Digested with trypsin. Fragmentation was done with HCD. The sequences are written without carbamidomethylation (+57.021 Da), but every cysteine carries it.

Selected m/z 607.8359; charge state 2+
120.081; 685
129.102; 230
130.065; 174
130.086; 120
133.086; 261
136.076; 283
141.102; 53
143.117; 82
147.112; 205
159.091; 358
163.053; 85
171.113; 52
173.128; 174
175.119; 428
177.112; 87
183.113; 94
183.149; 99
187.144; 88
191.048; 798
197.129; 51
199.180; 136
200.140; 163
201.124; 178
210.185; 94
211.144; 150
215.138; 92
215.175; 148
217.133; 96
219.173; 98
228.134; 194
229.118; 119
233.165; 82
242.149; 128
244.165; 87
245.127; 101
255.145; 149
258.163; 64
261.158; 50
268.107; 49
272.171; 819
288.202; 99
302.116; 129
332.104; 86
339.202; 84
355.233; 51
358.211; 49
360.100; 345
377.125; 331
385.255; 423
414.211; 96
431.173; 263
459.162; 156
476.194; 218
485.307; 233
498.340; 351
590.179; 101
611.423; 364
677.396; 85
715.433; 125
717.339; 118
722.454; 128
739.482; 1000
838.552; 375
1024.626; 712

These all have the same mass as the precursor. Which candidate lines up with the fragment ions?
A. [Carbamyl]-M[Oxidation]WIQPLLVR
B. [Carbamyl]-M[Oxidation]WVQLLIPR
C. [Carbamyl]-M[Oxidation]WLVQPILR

Pick B, [Carbamyl]-M[Oxidation]WVQLLIPR.

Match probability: 99%
Annotation: 159.091 [immonium W] | 163.053 [a1] | 175.119 [y1] | 183.149 [internal IP-CO] | 191.048 [b1] | 200.140 [internal VQ-CO] | 211.144 [internal IP] | 228.134 [internal VQ] | 242.149 [internal QL] | 255.145 [y2-NH3] | 272.171 [y2] | 355.233 [internal QLL] | 377.125 [b2] | 385.255 [y3] | 414.211 [internal WVQ] | 476.194 [b3] | 498.340 [y4] | 611.423 [y5] | 717.339 [b5] | 722.454 [y6-NH3] | 739.482 [y6] | 838.552 [y7] | 1024.626 [y8]